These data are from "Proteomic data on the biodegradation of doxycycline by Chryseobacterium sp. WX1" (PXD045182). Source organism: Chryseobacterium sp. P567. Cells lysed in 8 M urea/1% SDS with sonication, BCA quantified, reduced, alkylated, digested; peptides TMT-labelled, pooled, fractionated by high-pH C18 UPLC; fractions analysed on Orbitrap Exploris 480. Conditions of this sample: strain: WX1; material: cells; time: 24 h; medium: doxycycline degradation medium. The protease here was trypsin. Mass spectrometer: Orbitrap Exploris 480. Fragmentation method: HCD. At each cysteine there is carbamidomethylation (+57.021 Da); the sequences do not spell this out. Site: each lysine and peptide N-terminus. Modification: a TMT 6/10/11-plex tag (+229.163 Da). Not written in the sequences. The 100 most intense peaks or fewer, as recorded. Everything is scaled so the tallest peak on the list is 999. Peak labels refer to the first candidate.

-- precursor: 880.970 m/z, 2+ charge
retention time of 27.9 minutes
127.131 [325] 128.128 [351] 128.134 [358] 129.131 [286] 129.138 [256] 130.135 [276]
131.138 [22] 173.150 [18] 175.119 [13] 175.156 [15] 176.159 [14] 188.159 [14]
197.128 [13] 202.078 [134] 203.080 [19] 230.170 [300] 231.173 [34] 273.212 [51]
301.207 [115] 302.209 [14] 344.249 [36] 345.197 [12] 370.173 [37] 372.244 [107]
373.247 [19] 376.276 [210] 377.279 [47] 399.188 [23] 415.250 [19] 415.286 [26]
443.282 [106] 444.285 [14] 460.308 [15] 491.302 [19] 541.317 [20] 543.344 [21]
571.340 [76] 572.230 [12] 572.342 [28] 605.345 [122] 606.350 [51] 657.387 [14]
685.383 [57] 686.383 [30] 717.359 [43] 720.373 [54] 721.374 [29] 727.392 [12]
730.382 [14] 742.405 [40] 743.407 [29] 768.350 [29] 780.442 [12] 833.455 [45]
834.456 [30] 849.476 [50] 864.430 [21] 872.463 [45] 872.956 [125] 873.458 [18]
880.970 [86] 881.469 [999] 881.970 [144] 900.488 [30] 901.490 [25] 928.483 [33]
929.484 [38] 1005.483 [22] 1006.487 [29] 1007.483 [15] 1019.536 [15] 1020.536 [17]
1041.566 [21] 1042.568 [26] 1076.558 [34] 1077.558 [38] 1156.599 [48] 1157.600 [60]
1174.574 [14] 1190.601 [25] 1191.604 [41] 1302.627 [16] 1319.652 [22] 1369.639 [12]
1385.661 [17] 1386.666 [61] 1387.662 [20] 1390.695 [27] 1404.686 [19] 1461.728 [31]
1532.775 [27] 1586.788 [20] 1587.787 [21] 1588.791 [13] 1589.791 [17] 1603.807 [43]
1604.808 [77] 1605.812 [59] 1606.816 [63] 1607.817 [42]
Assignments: 128.13 [tag reporter], 128.13 [tag reporter], 127.13 [tag reporter], 230.17 [tag ion], 129.13 [tag reporter], 130.14 [tag reporter], 129.14 [tag reporter], 376.28 [y1], 605.35 [y3], 301.21 [b1], 372.24 [b2], 443.28 [b3], 880.97 [parent^2], 571.34 [b4], 1157.60 [b9 M+1], 685.38 [b5], 720.37 [y4], 273.21 [a1], 606.35 [y3 M+1], 1156.60 [b9], 377.28 [y1 M+1], 833.46 [y5], 872.46 [parent-NH3^2], 742.41 [b6], 1077.56 [y7 M+1], 929.48 [b7 M+1], 344.25 [a2], 231.17 [tag ion M+1], 1076.56 [y7], 928.48 [b7], 686.38 [b5 M+1], 900.49 [a7], 834.46 [y5 M+1], 721.37 [y4 M+1], 743.41 [b6 M+1], 572.34 [b4 M+1], 415.29 [a3], 1042.57 [b8 M+1], 901.49 [a7 M+1], 1190.60 [y8], 131.14 [tag reporter], 1041.57 [b8], 543.34 [a4], 373.25 [b2 M+1], 491.30 [y2], 1385.66 [b11], 1020.54 [y6 M+1], 1019.54 [y6], 657.39 [a5], 444.29 [b3 M+1], 302.21 [b1 M+1]
ID: AAAQNGWLDNDK
ID confidence: confident, 99%
Mods: only the fixed ones
Elemental formula: C71[13C]8H123N19[15N]2O24
Calculated mass: 1759.9259 Da
Intensity explained: 62%
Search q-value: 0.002
Neutral mass: 1759.925 Da
Order not fixed by the main ion series: none